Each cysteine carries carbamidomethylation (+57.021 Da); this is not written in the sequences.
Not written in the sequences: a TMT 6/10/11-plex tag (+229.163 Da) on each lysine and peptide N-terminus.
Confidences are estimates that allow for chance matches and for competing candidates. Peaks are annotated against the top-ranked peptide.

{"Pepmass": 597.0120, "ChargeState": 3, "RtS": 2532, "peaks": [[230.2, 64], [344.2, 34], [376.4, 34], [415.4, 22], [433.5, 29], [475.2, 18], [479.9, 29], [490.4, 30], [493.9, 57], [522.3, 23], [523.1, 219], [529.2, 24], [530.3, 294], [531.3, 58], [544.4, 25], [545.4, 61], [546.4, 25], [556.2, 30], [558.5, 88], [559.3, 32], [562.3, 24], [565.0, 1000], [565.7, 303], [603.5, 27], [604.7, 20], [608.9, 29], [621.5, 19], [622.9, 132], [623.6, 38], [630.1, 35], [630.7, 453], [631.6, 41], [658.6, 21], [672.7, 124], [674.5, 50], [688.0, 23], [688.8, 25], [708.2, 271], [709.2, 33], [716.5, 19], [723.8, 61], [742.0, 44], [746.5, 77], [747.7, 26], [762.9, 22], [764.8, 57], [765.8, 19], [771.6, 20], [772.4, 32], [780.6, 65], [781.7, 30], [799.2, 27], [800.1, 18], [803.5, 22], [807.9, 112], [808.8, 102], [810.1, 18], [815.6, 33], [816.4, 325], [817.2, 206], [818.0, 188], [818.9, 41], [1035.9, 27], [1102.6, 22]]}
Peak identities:
mz,ion
630.7,y9(2+)
530.3,b3
708.2,b9(2+)
622.9,b7(2+)
672.7,b8(2+)
807.9,b11(2+)
558.5,b6(2+)
545.4,y5
531.3,b3 iso1
674.5,y6
344.2,b1
546.4,y5 iso1
688.0,y10(2+)
415.4,b2
803.5,y7
Peptide: NADVKEEVAISR
Probability: 99%
Formula: C71[13C]8H135N19[15N]2O25 | Calculated mass: 1788.0147 Da | Mass error: -0.3 ppm | Protein: Uncharacterized protein (PCAL00307_LOCUS9444, A0A7S3ZU15) | Protein positions: 44-55 | Residues the ladder does not order: V4-K5, I10-S11

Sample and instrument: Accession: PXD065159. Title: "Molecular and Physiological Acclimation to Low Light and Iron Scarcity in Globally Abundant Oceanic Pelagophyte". Derived from Pelagomonas calceolata. Conditions of this sample: strain: CCMP1756; material: cells; medium: Aquil synthetic seawater; mixed conditions: iron replete, deplete and resupply at high and low light, day and night, plus pooled reference; fraction: 4. Proteins were cut into peptides with trypsin. Mass spectrometer: LTQ Orbitrap Velos. Fragmentation method: CID. Fragments were measured at unit resolution, so match them within 0.5 m/z.